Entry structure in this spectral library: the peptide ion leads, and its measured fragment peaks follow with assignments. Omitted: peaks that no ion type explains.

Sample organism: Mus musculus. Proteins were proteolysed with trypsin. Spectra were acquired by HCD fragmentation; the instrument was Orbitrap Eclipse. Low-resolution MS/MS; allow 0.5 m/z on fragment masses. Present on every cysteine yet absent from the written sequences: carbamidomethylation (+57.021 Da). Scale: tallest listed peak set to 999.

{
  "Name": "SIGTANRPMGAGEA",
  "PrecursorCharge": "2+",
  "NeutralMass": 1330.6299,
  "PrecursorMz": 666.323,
  "msms": [[201.2,891,"b2"],[258.1,379,"b3"],[359.3,361,"b4"],[404.2,447,"y5"],[528.9,224,"b11++ or y11-H2O++"],[632.3,358,"y7"],[700.6,592,"b7"],[902.5,788,"y9"],[928.6,253,"b9"],[973.4,999,"y10"],[1056.5,479,"b11"]]
}
Conf.: firm

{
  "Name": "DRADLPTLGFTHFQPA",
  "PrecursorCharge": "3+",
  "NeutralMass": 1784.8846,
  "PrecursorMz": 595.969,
  "msms": [[187.1,999,"y2"],[458.2,221,"b4"],[470.4,50,"b9++"],[571.4,473,"b5"],[590.2,89,"p-H2O+++"],[654.0,192,"b12-H2O++"],[663.0,201,"b12++"],[700.2,46,"y6"],[727.3,100,"b13-H2O++"],[736.6,465,"b13++"],[751.3,276,"b7-H2O"],[752.3,85,"b7-H2O M+1"],[769.3,345,"b7"],[770.2,74,"b7 M+1"],[791.7,188,"b14-H2O++"],[800.3,533,"b14++"],[847.3,48,"y7"],[882.6,93,"b8"],[887.5,87,"y8-NH3"],[904.5,221,"y8"],[905.5,73,"y8 M+1"],[939.6,45,"b9"],[1017.5,48,"y9"]]
}
Conf.: firm

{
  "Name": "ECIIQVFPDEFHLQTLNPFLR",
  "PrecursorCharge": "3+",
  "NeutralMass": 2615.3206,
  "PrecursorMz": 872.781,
  "msms": [[270.2,248,"y2-H2O"],[272.1,202,"b2-H2O"],[290.2,326,"b2"],[385.1,283,"b3-H2O"],[403.1,278,"b3"],[532.4,197,"y4"],[758.2,140,"y12++ or b12++"],[864.4,999,"y14++"],[938.0,917,"y15++"],[987.4,382,"b8 or y16++"],[1043.1,389,"b17++"],[1051.3,332,"y17++"]]
}
Conf.: firm